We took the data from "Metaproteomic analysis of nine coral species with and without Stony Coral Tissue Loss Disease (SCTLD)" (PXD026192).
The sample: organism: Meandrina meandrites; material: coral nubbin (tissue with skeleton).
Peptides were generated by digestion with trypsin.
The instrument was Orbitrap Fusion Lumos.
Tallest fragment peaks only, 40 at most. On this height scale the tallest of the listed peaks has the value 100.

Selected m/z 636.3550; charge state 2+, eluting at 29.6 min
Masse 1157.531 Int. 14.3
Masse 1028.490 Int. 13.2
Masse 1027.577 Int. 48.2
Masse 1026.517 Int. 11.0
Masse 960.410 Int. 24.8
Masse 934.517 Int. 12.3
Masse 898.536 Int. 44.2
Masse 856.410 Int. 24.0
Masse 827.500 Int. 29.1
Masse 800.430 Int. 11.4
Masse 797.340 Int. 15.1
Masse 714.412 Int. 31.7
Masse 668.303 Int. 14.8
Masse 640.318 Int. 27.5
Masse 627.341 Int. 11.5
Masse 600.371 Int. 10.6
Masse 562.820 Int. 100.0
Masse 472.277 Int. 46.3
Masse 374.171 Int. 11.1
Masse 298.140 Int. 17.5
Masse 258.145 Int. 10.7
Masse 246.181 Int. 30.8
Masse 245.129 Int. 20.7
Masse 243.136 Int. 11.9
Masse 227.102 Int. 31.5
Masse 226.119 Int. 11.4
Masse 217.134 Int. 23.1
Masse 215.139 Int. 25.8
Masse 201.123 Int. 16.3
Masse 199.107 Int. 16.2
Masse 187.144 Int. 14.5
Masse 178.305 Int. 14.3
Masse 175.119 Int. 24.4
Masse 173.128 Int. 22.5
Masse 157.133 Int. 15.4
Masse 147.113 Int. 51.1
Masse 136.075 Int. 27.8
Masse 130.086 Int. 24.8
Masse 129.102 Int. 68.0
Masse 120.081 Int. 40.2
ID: FPEALNKPEVK (confident, 99%)
Modified residues: none
Chemical formula: C59H94N14O17
Calculated mass: 1270.6921 Da
Precursor mass error: +2.6 ppm
Matched intensity: 65%
Cleavages seen: 9 of 10
Peak assignments: 147.113 = y1 +K, 246.181 = y2 +V, 472.277 = y4 +PE, 600.371 = y5 +K, 714.412 = y6 +N, 827.500 = y7 +L, 898.536 = y8 +A, 1027.577 = y9 +E, 562.820 = y10++ +P, 245.129 = b2 +FP, 374.171 = b3 +E, 800.430 = b7, 1026.517 = b9 +PE, 129.102 = y1-H2O, 130.086 = y1-NH3, 217.134 = a2, 199.107 = internal-PE-CO, 227.102 = internal-PE, 298.140 = internal-PEA, 120.081 = immonium F